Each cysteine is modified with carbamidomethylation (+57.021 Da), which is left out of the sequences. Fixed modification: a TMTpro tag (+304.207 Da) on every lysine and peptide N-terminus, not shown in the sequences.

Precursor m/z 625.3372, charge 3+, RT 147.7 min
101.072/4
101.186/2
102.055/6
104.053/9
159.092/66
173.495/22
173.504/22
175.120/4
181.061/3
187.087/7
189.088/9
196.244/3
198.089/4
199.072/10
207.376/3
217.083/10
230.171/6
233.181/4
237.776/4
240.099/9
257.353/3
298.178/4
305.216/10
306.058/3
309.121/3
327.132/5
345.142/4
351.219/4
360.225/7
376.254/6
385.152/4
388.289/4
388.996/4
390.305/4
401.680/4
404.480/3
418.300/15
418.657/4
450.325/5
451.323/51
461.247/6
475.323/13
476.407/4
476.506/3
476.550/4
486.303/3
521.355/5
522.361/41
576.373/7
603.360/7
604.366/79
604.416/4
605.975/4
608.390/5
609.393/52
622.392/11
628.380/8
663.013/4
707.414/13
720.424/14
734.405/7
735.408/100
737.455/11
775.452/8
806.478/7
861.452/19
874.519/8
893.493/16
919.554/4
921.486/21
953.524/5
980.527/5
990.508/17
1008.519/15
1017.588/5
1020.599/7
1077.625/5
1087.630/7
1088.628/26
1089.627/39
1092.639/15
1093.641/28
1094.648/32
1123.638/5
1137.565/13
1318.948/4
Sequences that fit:
1. LGEMWSEQSAK (confidence 0.99)
Molecular formula: C70[13C]14H134N16[15N]4O25S
Calculated mass: 1872.9901 Da
Precursor error: -0.2 ppm
Cleavages seen: 10 of 10
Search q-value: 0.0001
Observed mass: 1872.990 Da
Residues the ladder does not order: none
Ion assignments: y(1) 451.323; y(2) 522.361; y(3) 609.393; y(4) 737.455; y(6) 953.524; b(1) 418.300; b(2) 475.323; b(3) 604.366; b(4) 735.408; b(5) 921.486; b(6) 1008.519; b(7) 1137.565; y(4)-NH3 720.424; y(4)-H2O++ 360.225; b(6)-H2O 990.508; a(1) 390.305; a(3) 576.373; a(4) 707.414; a(5) 893.493; a(6) 980.527; SE-CO internal 189.088; SE-H2O internal 199.072; SE internal 217.083; SEQ-H2O internal 327.132; SEQ internal 345.142; Imm-Q 101.072; Imm-E 102.055; Imm-M 104.053; Imm-W 159.092; intact tag 305.216

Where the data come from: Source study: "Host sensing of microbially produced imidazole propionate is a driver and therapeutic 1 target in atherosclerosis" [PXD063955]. Organism: Mus musculus. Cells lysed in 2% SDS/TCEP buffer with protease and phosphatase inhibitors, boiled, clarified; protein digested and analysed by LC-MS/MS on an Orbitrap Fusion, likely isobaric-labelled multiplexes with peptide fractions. Peptides were produced with trypsin as the protease. Spectra were recorded on Orbitrap Fusion using HCD fragmentation.